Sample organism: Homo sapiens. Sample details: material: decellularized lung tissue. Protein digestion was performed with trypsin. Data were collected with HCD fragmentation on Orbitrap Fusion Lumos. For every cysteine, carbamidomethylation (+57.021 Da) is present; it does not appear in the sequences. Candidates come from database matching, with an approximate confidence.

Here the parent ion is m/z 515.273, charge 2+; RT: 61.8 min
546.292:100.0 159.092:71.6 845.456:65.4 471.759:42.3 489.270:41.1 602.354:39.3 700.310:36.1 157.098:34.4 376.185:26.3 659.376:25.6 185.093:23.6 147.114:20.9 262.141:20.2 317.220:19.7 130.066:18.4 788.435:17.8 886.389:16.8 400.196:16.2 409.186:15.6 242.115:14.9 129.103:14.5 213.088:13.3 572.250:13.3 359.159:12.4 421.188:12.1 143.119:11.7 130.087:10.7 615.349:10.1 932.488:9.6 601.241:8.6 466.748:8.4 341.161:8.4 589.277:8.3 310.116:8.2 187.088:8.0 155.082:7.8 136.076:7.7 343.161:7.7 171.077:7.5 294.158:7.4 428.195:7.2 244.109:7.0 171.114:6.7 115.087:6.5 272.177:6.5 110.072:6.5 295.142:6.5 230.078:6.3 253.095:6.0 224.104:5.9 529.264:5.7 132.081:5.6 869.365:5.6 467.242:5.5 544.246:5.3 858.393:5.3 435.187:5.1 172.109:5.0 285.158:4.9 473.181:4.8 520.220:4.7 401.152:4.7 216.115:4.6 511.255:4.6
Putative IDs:
* SPGWIGDGIK | 0.99
PTMs: none; Explained intensity: 49%; Bond coverage: 7 of 9; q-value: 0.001; Protein: Fibrillin-1 (FBN1, P35555); Protein's organism: Homo sapiens; Precursor neutral mass: 1028.531 Da; Peptide ends: one end was not made by the enzyme; Residues the ladder does not order: G6-D7, G8-I9
Fragment annotation:
546.292:100.0(none) 159.092:71.6(imm. W) 845.456:65.4(y8) 471.759:42.3(y9^2+) 489.270:41.1(y5) 602.354:39.3(y6) 700.310:36.1(none) 157.098:34.4(a2) 376.185:26.3(none) 659.376:25.6(none) 185.093:23.6(b2) 147.114:20.9(y1) 262.141:20.2(none) 317.220:19.7(y3) 130.066:18.4(none) 788.435:17.8(y7) 886.389:16.8(none) 400.196:16.2(none) 409.186:15.6(none) 242.115:14.9(b3) 129.103:14.5(y1-H2O) 213.088:13.3(none) 572.250:13.3(none) 359.159:12.4(none) 421.188:12.1(none) 143.119:11.7(int IG-CO) 130.087:10.7(y1-NH3) 615.349:10.1(none) 932.488:9.6(none) 601.241:8.6(none) 466.748:8.4(none) 341.161:8.4(int PGW) 589.277:8.3(none) 310.116:8.2(none) 187.088:8.0(none) 155.082:7.8(int PG) 136.076:7.7(none) 343.161:7.7(int IGDG) 171.077:7.5(none) 294.158:7.4(none) 428.195:7.2(b4) 244.109:7.0(int GW) 171.114:6.7(int IG) 115.087:6.5(none) 272.177:6.5(none) 110.072:6.5(none) 295.142:6.5(none) 230.078:6.3(int GDG) 253.095:6.0(none) 224.104:5.9(b3-H2O) 529.264:5.7(none) 132.081:5.6(none) 869.365:5.6(none) 467.242:5.5(none) 544.246:5.3(none) 858.393:5.3(none) 435.187:5.1(none) 172.109:5.0(none) 285.158:4.9(none) 473.181:4.8(none) 520.220:4.7(none) 401.152:4.7(none) 216.115:4.6(int GW-CO) 511.255:4.6(none)